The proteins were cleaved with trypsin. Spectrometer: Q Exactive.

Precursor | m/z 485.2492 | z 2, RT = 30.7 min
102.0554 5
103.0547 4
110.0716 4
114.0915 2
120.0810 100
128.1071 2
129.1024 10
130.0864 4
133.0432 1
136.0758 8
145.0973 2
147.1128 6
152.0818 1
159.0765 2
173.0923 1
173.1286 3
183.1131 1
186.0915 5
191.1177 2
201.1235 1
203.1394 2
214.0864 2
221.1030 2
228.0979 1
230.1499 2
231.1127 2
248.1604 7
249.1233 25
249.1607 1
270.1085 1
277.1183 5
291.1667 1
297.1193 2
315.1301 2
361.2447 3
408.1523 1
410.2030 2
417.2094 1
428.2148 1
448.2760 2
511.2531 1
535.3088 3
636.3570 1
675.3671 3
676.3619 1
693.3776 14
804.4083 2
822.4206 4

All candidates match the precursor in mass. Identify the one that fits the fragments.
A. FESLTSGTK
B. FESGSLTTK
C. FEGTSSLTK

C.

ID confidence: near certain
Peaks accounted for: E immonium = 102.06 | F immonium = 120.08 | y1-H2O = 129.10 | y1-NH3 = 130.09 | y1 = 147.11 | internal-GT = 159.08 | internal-SL-CO = 173.13 | internal-SL-H2O = 183.11 | internal-SL = 201.12 | y2-H2O = 230.15 | y2 = 248.16 | a2 = 249.12 | b2 = 277.12 | y3 = 361.24 | y4 = 448.28 | y5 = 535.31 | y6 = 636.36 | y7-H2O = 675.37 | y7 = 693.38 | y8-H2O = 804.41 | y8 = 822.42